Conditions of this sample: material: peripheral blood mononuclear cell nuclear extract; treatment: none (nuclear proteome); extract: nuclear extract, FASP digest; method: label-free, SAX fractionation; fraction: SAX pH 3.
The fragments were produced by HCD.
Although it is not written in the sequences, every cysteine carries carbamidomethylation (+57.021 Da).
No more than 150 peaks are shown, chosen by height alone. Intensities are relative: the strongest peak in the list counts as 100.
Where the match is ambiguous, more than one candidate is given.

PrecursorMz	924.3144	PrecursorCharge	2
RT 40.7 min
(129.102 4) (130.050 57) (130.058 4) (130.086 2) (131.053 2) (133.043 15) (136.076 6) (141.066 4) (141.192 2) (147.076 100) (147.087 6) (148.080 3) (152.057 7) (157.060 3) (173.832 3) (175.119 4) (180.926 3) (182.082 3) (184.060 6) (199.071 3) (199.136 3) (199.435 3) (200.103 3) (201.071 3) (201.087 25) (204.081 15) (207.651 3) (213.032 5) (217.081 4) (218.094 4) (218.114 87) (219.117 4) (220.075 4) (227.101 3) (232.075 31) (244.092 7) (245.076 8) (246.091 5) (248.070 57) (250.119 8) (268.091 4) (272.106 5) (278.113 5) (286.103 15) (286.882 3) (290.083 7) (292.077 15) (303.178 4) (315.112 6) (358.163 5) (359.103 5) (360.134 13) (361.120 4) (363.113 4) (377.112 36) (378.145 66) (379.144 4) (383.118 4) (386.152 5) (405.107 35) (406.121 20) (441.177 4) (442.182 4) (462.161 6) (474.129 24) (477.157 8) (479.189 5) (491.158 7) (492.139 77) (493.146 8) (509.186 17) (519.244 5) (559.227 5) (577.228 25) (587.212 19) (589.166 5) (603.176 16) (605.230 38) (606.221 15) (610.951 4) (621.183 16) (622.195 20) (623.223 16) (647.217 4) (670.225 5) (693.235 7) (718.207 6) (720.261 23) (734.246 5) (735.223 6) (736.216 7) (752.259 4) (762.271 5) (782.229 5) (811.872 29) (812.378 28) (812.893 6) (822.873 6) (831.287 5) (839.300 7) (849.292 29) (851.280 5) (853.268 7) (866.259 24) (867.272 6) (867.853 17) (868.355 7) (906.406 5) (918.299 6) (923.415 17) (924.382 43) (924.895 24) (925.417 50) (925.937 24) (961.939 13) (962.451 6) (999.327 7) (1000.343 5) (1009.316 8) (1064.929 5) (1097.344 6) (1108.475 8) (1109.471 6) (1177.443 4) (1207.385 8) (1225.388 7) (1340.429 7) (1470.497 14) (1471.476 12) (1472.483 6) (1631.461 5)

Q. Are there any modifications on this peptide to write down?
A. Modifications to report: none.

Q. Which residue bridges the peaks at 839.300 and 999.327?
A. Delta = 160.027; match: cysteine (C) with carbamidomethylation (residue mass 160.031).

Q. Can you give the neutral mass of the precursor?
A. The calculation (m/z − 1.00728) × 2 returns 1846.614 Da.

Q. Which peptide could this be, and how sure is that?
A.
- SCEDIDECSENMCAQ [high]

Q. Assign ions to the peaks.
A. y1 +Q = 147.08; y2 +A = 218.11; y3 +C = 378.15; y4 +M = 509.19; y5 +N = 623.22; y6 +E = 752.26; y7 +S = 839.30; y8 +C = 999.33; b2 +SC = 248.07; b3 +E = 377.11; b4 +D = 492.14; b5 +I = 605.23; b6 +D = 720.26; b7 +E = 849.29; b8 +C = 1009.32; b10 +SE = 1225.39; b12 +NM = 1470.50; y1-NH3 = 130.05; y2-H2O = 200.10; y2-NH3 = 201.09; y3-H2O = 360.13; y3-NH3 = 361.12; y6-H2O = 734.25; b3-H2O = 359.10; b4-H2O = 474.13; b5-H2O = 587.21; b7-H2O = 831.29; b10-H2O = 1207.39; a2 = 220.08; a5 = 577.23; internal SE-H2O = 199.07; internal CA-CO = 204.08; internal SE = 217.08; internal NM-CO = 218.09; internal CA = 232.08; internal EN = 244.09; internal ED = 245.08; internal NM = 246.09; internal CE = 290.08; internal MC = 292.08; internal EDI = 358.16; internal MCA = 363.11; internal CED = 405.11; internal NMC = 406.12; internal SENM = 462.16; internal NMCA = 477.16; internal CSEN = 491.16; Imm-C(cam) = 133.04; y1-NH3 iso1 = 131.05; y1 iso1 = 148.08; y2 iso1 = 219.12; b4 iso1 = 493.15

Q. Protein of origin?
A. Vitamin K-dependent protein S (PROS1, P07225), residues 240 to 254.